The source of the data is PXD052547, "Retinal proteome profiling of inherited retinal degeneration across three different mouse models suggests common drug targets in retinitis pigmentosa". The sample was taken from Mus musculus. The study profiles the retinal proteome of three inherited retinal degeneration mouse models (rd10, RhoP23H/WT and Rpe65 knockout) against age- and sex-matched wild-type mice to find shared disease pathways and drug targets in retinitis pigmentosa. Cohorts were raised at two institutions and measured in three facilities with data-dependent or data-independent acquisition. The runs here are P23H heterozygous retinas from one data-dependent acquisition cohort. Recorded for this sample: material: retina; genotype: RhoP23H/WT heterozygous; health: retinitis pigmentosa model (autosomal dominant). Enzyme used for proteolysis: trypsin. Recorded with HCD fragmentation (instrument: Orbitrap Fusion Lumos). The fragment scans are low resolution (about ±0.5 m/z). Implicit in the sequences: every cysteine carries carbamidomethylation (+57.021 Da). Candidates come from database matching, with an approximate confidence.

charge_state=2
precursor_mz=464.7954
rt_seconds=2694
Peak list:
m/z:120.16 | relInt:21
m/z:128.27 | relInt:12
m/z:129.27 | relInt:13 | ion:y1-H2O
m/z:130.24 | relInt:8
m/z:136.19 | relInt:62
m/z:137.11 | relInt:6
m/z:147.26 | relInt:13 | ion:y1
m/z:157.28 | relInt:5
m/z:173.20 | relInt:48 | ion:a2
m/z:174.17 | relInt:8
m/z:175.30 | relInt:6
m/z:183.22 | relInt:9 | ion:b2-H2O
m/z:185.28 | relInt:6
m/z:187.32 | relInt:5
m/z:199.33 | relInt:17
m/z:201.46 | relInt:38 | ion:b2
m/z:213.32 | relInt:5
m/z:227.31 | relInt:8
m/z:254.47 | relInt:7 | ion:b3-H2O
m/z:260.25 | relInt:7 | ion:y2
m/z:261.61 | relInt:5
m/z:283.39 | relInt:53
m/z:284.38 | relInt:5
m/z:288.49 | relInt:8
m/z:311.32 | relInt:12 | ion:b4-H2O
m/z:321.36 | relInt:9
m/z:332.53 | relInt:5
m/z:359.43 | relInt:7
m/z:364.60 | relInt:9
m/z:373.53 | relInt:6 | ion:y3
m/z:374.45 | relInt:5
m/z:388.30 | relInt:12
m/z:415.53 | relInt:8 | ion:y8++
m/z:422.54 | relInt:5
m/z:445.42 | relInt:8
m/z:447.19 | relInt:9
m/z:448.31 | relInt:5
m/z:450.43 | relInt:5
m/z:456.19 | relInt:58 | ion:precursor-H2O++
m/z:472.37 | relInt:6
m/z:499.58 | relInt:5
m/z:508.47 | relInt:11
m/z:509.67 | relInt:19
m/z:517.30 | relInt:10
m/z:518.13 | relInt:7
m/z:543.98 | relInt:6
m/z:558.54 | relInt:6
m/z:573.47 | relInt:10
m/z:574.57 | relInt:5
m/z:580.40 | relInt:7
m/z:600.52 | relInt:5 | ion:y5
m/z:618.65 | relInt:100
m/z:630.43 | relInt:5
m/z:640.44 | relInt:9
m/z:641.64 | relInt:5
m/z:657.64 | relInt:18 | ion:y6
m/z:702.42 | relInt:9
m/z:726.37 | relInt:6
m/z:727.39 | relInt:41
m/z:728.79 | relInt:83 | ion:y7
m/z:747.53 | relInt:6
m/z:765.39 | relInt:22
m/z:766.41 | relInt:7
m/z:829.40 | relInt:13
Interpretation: VTAGQVLLK [high]
Precursor mass error: +1.0 ppm
Intensity explained: 34%
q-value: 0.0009
From protein: ABC-type organic anion transporter ABCA8B (Abca8b, Q8K440)
Protein positions: 1340-1348
Protein's organism: Mus musculus
Residues the ladder does not order: Q5-V6